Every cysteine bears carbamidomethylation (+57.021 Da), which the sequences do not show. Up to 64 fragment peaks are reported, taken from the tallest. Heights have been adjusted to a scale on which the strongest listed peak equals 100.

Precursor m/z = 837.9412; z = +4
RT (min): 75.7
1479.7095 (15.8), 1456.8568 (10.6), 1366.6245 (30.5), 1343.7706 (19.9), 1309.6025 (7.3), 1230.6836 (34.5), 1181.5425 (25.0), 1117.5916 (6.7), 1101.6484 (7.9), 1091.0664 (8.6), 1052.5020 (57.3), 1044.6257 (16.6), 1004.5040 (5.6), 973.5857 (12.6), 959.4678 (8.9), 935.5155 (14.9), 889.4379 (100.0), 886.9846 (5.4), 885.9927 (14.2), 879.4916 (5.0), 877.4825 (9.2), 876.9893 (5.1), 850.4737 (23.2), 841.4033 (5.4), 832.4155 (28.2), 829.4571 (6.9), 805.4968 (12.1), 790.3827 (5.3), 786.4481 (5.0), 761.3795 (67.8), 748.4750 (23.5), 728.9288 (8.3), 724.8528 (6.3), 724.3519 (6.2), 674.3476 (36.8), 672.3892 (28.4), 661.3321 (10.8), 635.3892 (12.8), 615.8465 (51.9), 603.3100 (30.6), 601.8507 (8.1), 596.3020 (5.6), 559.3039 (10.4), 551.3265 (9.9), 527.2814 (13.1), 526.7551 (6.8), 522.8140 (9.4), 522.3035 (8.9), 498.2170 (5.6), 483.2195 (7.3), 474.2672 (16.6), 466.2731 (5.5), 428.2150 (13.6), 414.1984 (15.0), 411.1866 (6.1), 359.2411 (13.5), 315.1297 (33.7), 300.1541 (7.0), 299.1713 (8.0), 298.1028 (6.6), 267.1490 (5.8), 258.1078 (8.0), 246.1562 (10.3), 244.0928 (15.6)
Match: ILGTHIIGPAAGELINEAVLGQEYGASAEDIAR, 99%
Molecular formula: C147H238N40O49
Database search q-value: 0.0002
Source protein: Dihydrolipoyl dehydrogenase (PSYICH_LOCUS2886, A0A9P0G820)
Order taken from the database: I1-H5, P9-A10, N16-E17, A32-R33
Identified fragments: {"int(NE)": 244.0928, "y2": 246.1562, "int(QE)": 258.1078, "int(LGQ)": 299.1713, "int(GEL)": 300.1541, "int(NEA)": 315.1297, "y3": 359.2411, "int(NEAV)": 414.1984, "int(INEA)": 428.2150, "y4": 474.2672, "b5": 522.3035, "b11 2+": 522.8140, "y10 2+": 526.7551, "b12 2+": 551.3265, "y5": 603.3100, "b13 2+": 615.8465, "b6": 635.3892, "b14 2+": 672.3892, "y6": 674.3476, "b15 2+": 728.9288, "b7": 748.4750, "y7": 761.3795, "b8": 805.4968, "y8": 832.4155, "b17 2+": 850.4737, "b18-H2O 2+": 876.9893, "b18-NH3 2+": 877.4825, "b18 2+": 885.9927, "y9": 889.4379, "b10": 973.5857, "b11": 1044.6257, "y10": 1052.5020, "b12": 1101.6484, "y11": 1181.5425, "b13": 1230.6836, "y12": 1309.6025, "b14": 1343.7706, "y13": 1366.6245, "b15": 1456.8568, "y14": 1479.7095}

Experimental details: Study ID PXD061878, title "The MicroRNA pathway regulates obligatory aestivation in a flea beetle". The sample originates from Psylliodes chrysocephalus. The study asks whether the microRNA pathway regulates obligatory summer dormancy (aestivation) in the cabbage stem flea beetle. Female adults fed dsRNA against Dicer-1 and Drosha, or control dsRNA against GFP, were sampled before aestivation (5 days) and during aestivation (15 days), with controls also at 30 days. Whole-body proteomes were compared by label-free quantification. Sample details: material: whole body, adult females (pool of 4). Proteins were cut into peptides with trypsin. Fragmentation by HCD; spectra measured on Q Exactive.